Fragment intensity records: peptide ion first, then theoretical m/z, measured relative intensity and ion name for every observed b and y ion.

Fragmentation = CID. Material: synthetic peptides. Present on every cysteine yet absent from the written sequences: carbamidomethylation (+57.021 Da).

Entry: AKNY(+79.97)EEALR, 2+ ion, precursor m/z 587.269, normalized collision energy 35
    175.1190 500 (y1)
    200.1394 900 (b2)
    288.2030 600 (y2)
    314.1823 300 (b3)
    359.2401 1700 (y3)
    487.7026 400 (y7^2)
    488.2827 1700 (y4)
    551.7501 3201 (y8^2)
    557.2119 2400 (b4)
    617.3253 1400 (y5)
    686.2545 700 (b5)
    815.2971 900 (b6)
    860.3550 2400 (y6)
    886.3342 500 (b7)
    974.3979 10000 (y7)
    999.4183 1000 (b8)

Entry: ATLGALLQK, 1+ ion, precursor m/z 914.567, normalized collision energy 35
    275.1714 1025 (y2)
    286.1761 256 (b3)
    343.1976 513 (b4)
    388.2554 8975 (y3)
    414.2347 3076 (b5)
    501.3395 7437 (y4)
    527.3188 8716 (b6)
    572.3766 3076 (y5)
    629.3981 10000 (y6)
    640.4028 8462 (b7)
    742.4822 9229 (y7)
    768.4614 5898 (b8)
    843.5298 1282 (y8)

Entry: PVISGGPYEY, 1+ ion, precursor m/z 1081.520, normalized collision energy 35
    397.2445 200 (b4)
    454.2660 200 (b5)
    511.2875 600 (b6)
    571.2399 1400 (y4)
    628.2613 1000 (y5)
    685.2828 900 (y6)
    771.4036 1600 (b8)
    772.3148 2400 (y7)
    885.3989 2200 (y8)
    900.4462 10000 (b9)

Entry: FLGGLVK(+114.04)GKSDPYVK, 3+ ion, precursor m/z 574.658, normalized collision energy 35
    261.1598 1000 (b2)
    318.1812 100 (b3)
    375.2027 200 (b4)
    415.2502 200 (b7^2)
    447.2400 200 (y8^2)
    488.2867 500 (b5)
    506.2973 1300 (y4)
    507.8084 1000 (b9^2)
    568.3090 500 (y9^2)
    587.3552 200 (b6)
    608.8379 700 (b11^2)
    617.8431 800 (y10^2)
    674.3852 400 (y11^2)
    702.8959 600 (y12^2)
    708.3563 200 (y6)
    731.4066 10000 (y13^2)
    787.9487 500 (y14^2)
    788.4301 600 (b14^2)
    829.4930 200 (b7)

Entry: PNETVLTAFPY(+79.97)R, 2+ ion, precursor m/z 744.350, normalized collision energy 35
    212.1030 100 (b2)
    341.1456 2100 (b3)
    417.6809 300 (y6^2)
    418.1486 400 (y2)
    442.1932 1300 (b4)
    474.2230 200 (y7^2)
    515.2014 10000 (y3)
    523.7571 1000 (y8^2)
    541.2617 1899 (b5)
    574.2810 500 (y9^2)
    638.8023 600 (y10^2)
    654.3457 2600 (b6)
    662.2698 8901 (y4)
    695.8238 1300 (y11^2)
    733.3069 4099 (y5)
    755.3934 700 (b7)
    826.4305 2700 (b8)
    834.3546 7002 (y6)
    947.4387 7500 (y7)
    973.4989 3201 (b9)
    1046.5071 1801 (y8)
    1070.5516 400 (b10)
    1147.5547 1300 (y9)
    1276.5973 400 (y10)
    1313.5813 500 (b11)

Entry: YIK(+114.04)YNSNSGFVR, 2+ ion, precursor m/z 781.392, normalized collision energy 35
    274.1874 400 (y2)
    277.1547 400 (b2)
    421.2558 300 (y3)
    478.2773 900 (y4)
    519.2925 4700 (b3)
    522.2489 100 (y9^2)
    565.3093 1200 (y5)
    643.3178 10000 (y10^2)
    644.8015 200 (b10^2)
    679.3522 1100 (y6)
    682.3559 1600 (b4)
    699.8599 700 (y11^2)
    766.3842 2200 (y7)
    796.3988 400 (b5)
    880.4272 4700 (y8)
    883.4308 300 (b6)
    997.4738 300 (b7)
    1043.4905 9102 (y9)
    1084.5059 300 (b8)
    1141.5272 200 (b9)
    1285.6284 1200 (y10)
    1288.5957 300 (b10)
    1387.6641 700 (b11)

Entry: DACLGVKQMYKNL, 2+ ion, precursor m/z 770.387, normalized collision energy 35
    246.1448 700 (y2)
    347.1020 2800 (b3)
    372.6891 200 (b7^2)
    374.2398 1700 (y3)
    436.7184 200 (b8^2)
    460.1860 700 (b4)
    502.2386 300 (b9^2)
    512.2864 100 (y8^2)
    517.2075 1700 (b5)
    537.3031 1700 (y4)
    540.7972 400 (y9^2)
    583.7703 400 (b10^2)
    597.3392 800 (y10^2)
    616.2759 3301 (b6)
    647.8177 2500 (b11^2)
    668.3436 1899 (y5)
    677.3545 3301 (y11^2)
    704.8392 10000 (b12^2)
    712.8730 6401 (y12^2)
    744.3709 1000 (b7)
    796.4022 900 (y6)
    872.4294 1801 (b8)
    924.4971 4399 (y7)
    1003.4700 3601 (b9)
    1023.5656 1801 (y8)
    1080.5870 4299 (y9)
    1166.5333 5898 (b10)
    1193.6711 1400 (y10)
    1294.6283 3301 (b11)

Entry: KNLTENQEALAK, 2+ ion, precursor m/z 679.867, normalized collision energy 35
    218.1499 1538 (y2)
    243.1452 577 (b2)
    331.2340 1346 (y3)
    356.2292 769 (b3)
    402.2711 2500 (y4)
    457.2769 577 (b4)
    479.2354 385 (b8^2)
    514.7540 577 (b9^2)
    531.3137 1154 (y5)
    571.2960 385 (b10^2)
    586.3195 1346 (b5)
    606.8146 1154 (b11^2)
    615.8199 961 (y11^2)
    659.3723 961 (y6)
    700.3624 385 (b6)
    773.4152 4807 (y7)
    828.4210 385 (b7)
    902.4578 4424 (y8)
    957.4636 1923 (b8)
    1003.5055 10000 (y9)
    1028.5007 2307 (b9)
    1116.5895 5190 (y10)
    1141.5848 3845 (b10)
    1212.6219 3845 (b11)
    1230.6324 9810 (y11)